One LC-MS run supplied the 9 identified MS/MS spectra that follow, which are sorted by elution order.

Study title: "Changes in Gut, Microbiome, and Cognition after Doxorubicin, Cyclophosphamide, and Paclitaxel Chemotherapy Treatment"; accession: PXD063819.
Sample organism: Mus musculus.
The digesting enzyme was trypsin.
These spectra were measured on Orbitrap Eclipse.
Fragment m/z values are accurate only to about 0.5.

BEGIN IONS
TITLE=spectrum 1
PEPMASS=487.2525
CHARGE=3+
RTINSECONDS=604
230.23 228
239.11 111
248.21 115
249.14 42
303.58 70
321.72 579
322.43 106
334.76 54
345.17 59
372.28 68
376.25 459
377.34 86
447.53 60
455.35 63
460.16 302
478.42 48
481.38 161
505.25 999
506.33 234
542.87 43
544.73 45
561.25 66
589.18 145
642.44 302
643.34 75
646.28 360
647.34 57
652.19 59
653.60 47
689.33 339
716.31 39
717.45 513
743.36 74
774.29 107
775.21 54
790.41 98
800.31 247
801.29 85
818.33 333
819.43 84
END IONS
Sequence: [+229.1629]-DDEGATHEK[+229.1629]
Probability correct: 99%
Alternatives: none close
Mods: a TMT 6/10/11-plex tag on the N-terminus and a TMT 6/10/11-plex tag on K9 | Formula: C55[13C]8H100N14[15N]2O23 | Matched intensity: 69%
Annotated peaks: 321.72 = y3++ | 345.17 = b1 | 372.28 = y4++ | 376.25 = y1 | 377.34 = y1 13C | 460.16 = b2 | 478.42 = b7++ | 481.38 = precursor-H2O+++ | 505.25 = y2 | 506.33 = y2 13C | 542.87 = b8++ | 561.25 = a3 | 589.18 = b3 | 642.44 = y3 | 643.34 = y3 13C | 646.28 = b4 | 647.34 = b4 13C | 743.36 = y4 | 800.31 = b6-H2O | 801.29 = b6-H2O 13C | 818.33 = b6 | 819.43 = b6 13C

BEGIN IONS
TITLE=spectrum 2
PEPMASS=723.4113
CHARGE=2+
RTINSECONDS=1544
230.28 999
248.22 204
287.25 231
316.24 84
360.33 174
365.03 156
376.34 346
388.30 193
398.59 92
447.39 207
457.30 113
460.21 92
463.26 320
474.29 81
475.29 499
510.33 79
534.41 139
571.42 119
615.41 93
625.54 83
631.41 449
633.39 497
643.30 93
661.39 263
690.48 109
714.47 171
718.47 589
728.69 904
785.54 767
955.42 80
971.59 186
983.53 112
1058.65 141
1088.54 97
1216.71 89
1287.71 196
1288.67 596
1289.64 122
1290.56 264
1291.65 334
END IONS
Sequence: [+229.1629]-GTSWGPPASK[+229.1629]
Probability correct: 99%
Alternatives: none close
Mods: a TMT 6/10/11-plex tag on the N-terminus and a TMT 6/10/11-plex tag on K10 | Formula: C60[13C]8H106N14[15N]2O18 | Matched intensity: 65%
Annotated peaks: 287.25 = b1 | 360.33 = a2 | 365.03 = y5++ | 376.34 = y1 | 388.30 = b2 | 447.39 = a3 | 457.30 = b3-H2O | 463.26 = y2 | 475.29 = b3 | 534.41 = y3 | 571.42 = y9-H2O++ | 631.41 = y4 | 633.39 = a4 | 643.30 = b4-H2O | 661.39 = b4 | 714.47 = precursor-H2O++ | 718.47 = b5 | 728.69 = y5 | 785.54 = y6 | 955.42 = a8 | 971.59 = y7 | 983.53 = b8 | 1058.65 = y8

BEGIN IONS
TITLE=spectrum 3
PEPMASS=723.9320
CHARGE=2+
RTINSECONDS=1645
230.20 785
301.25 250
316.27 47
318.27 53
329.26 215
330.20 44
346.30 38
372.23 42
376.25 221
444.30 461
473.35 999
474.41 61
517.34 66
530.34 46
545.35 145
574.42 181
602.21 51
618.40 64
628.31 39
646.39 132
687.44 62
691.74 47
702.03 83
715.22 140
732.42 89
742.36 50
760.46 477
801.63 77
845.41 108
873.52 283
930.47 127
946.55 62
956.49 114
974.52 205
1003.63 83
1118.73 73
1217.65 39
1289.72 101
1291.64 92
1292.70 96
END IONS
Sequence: [+229.1629]-VDTTNLTPK[+229.1629]
Probability correct: 99%
Alternatives: none close
Mods: a TMT 6/10/11-plex tag on the N-terminus and a TMT 6/10/11-plex tag on K9 | Formula: C58[13C]8H113N13[15N]2O20 | Matched intensity: 72%
Annotated peaks: 301.25 = a1 | 329.26 = b1 | 376.25 = y1 | 444.30 = b2 | 473.35 = y2 | 474.41 = y2 13C | 517.34 = a3 | 545.35 = b3 | 574.42 = y3 | 618.40 = a4 | 628.31 = b4-H2O | 646.39 = b4 | 687.44 = y4 | 715.22 = precursor-H2O++ | 732.42 = a5 | 742.36 = b5-H2O | 760.46 = b5 | 801.63 = y5 | 873.52 = b6 | 946.55 = a7 | 956.49 = b7-H2O | 974.52 = b7 | 1003.63 = y7 | 1118.73 = y8

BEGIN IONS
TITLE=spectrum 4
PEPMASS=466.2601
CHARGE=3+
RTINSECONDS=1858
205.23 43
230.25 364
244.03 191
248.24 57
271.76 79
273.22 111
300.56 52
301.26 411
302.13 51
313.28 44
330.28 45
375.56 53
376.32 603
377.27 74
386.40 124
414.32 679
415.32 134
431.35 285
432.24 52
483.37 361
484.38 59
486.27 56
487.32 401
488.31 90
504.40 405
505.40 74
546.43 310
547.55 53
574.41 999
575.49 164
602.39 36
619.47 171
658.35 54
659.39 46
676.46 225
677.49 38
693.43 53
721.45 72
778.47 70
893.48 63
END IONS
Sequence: [+229.1629]-ALC[+57.0215]FGDQK[+229.1629]
Probability correct: 99%
Alternatives: none close
Mods: a TMT 6/10/11-plex tag on the N-terminus, carbamidomethylation on C3 and a TMT 6/10/11-plex tag on K8 | Formula: C56[13C]8H103N13[15N]2O17S | Matched intensity: 72%
Annotated peaks: 273.22 = a1 | 301.26 = b1 | 376.32 = y1 | 377.27 = y1 13C | 386.40 = a2 | 414.32 = b2 | 415.32 = b2 13C | 487.32 = y2-NH3 | 488.31 = y2-NH3 13C | 504.40 = y2 | 505.40 = y2 13C | 546.43 = a3 | 574.41 = b3 | 575.49 = b3 13C | 602.39 = y3-NH3 | 619.47 = y3 | 676.46 = y4 | 677.49 = y4 13C | 721.45 = b4 | 778.47 = b5 | 893.48 = b6

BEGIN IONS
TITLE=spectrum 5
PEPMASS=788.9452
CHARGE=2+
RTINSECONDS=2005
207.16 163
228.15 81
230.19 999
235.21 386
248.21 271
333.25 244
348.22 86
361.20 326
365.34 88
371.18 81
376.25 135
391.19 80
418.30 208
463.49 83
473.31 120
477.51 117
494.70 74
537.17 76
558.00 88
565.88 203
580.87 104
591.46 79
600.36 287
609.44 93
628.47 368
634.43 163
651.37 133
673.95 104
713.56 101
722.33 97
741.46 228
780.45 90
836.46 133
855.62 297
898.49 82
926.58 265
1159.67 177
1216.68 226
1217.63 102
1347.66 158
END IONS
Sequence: [+229.1629]-MGPLINAPHLER
Probability correct: 99%
Alternatives: none close
Mods: a TMT 6/10/11-plex tag on the N-terminus | Formula: C67[13C]4H118N19[15N]O18S | Matched intensity: 48%
Annotated peaks: 333.25 = a1 | 361.20 = b1 | 418.30 = b2 | 537.17 = y4-NH3 | 600.36 = a4 | 628.47 = b4 | 634.43 = y5-NH3 | 651.37 = y5 | 713.56 = a5 | 722.33 = y6 | 741.46 = b5 | 836.46 = y7 | 855.62 = b6 | 926.58 = b7 | 1159.67 = y10 | 1216.68 = y11 | 1217.63 = y11 13C

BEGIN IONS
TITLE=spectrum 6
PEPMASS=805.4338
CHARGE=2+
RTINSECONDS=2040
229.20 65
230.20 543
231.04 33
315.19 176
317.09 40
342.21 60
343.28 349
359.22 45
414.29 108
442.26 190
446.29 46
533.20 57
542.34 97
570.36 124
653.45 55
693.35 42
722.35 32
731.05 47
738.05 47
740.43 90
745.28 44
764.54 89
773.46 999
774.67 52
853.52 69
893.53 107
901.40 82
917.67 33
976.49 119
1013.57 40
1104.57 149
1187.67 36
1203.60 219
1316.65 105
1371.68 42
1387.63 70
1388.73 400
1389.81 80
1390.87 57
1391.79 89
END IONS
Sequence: [+229.1629]-LVQM[+15.9949]SIC[+57.0215]SSLAR
Probability correct: 99%
Alternatives: none close
Mods: a TMT 6/10/11-plex tag on the N-terminus, oxidation on M4 and carbamidomethylation on C7 | Formula: C64[13C]4H121N18[15N]O21S2 | Matched intensity: 29%
Annotated peaks: 229.20 = y2-NH3 | 315.19 = a1 | 342.21 = y3-NH3 | 343.28 = b1 | 359.22 = y3 | 414.29 = a2 | 442.26 = b2 | 446.29 = y4 | 533.20 = y5 | 542.34 = a3 | 570.36 = b3 | 693.35 = y6 | 893.53 = y8 | 917.67 = b6

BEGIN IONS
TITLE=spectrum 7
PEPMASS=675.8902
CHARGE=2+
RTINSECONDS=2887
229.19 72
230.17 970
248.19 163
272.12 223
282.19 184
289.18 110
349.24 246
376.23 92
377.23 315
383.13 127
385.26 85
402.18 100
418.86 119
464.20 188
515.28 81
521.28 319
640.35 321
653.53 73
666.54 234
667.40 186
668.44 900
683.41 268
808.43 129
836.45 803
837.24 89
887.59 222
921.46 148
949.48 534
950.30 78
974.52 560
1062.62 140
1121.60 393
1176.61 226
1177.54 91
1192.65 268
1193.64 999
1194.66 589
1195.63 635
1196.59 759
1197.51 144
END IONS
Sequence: [+229.1629]-FSGFPALINR
Probability correct: 99%
Alternatives: none close
Mods: a TMT 6/10/11-plex tag on the N-terminus | Formula: C61[13C]4H100N15[15N]O15 | Matched intensity: 49%
Annotated peaks: 272.12 = y2-NH3 | 289.18 = y2 | 349.24 = a1 | 377.23 = b1 | 385.26 = y3-NH3 | 402.18 = y3 | 464.20 = b2 | 515.28 = y4 | 521.28 = b3 | 640.35 = a4 | 668.44 = b4 | 683.41 = y6 | 808.43 = a6 | 836.45 = b6 | 887.59 = y8 | 949.48 = b7 | 950.30 = b7 13C | 974.52 = y9 | 1062.62 = b8 | 1176.61 = b9 | 1177.54 = b9 13C

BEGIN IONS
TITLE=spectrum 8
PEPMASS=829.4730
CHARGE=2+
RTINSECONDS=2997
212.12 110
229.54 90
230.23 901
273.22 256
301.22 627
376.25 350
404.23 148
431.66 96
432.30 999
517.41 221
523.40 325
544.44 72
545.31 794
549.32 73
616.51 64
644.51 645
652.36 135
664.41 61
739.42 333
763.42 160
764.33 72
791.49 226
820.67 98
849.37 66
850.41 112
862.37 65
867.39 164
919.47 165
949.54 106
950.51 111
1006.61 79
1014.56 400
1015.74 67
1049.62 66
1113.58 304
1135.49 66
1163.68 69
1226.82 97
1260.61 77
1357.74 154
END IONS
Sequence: [+229.1629]-AMIVFQSEFK[+229.1629]
Probability correct: 99%
Alternatives: none close
Mods: a TMT 6/10/11-plex tag on the N-terminus and a TMT 6/10/11-plex tag on K10 | Formula: C72[13C]8H126N14[15N]2O19S | Matched intensity: 78%
Annotated peaks: 273.22 = a1 | 301.22 = b1 | 376.25 = y1 | 404.23 = a2 | 432.30 = b2 | 517.41 = a3 | 523.40 = y2 | 545.31 = b3 | 616.51 = a4 | 644.51 = b4 | 652.36 = y3 | 739.42 = y4 | 763.42 = a5 | 791.49 = b5 | 820.67 = precursor-H2O++ | 849.37 = y5-H2O | 850.41 = y5-NH3 | 867.39 = y5 | 919.47 = b6 | 1006.61 = b7 | 1014.56 = y6 | 1015.74 = y6 13C | 1113.58 = y7 | 1135.49 = b8 | 1226.82 = y8 | 1357.74 = y9

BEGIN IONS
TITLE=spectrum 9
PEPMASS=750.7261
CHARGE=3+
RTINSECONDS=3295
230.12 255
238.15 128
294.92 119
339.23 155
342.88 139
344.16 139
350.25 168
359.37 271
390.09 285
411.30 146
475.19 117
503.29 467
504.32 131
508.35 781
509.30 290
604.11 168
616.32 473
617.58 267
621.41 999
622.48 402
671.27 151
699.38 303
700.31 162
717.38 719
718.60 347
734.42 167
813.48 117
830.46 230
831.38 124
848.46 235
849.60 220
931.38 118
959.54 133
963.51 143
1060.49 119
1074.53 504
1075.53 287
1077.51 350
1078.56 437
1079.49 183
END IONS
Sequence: [+229.1629]-C[+57.0215]IITIEDVNDNLPTFTR
Probability correct: 99%
Alternatives: none close
Mods: a TMT 6/10/11-plex tag on the N-terminus and carbamidomethylation on C1 | Formula: C95[13C]4H161N24[15N]O32S | Matched intensity: 57%
Annotated peaks: 390.09 = b1 | 475.19 = a2 | 503.29 = b2 | 504.32 = b2 13C | 616.32 = b3 | 621.41 = y5 | 622.48 = y5 13C | 699.38 = b4-H2O | 700.31 = b4-H2O 13C | 717.38 = b4 | 734.42 = y6 | 830.46 = b5 | 848.46 = y7 | 959.54 = b6 | 963.51 = y8 | 1060.49 = y9-NH3 | 1074.53 = b7 | 1075.53 = b7 13C | 1077.51 = y9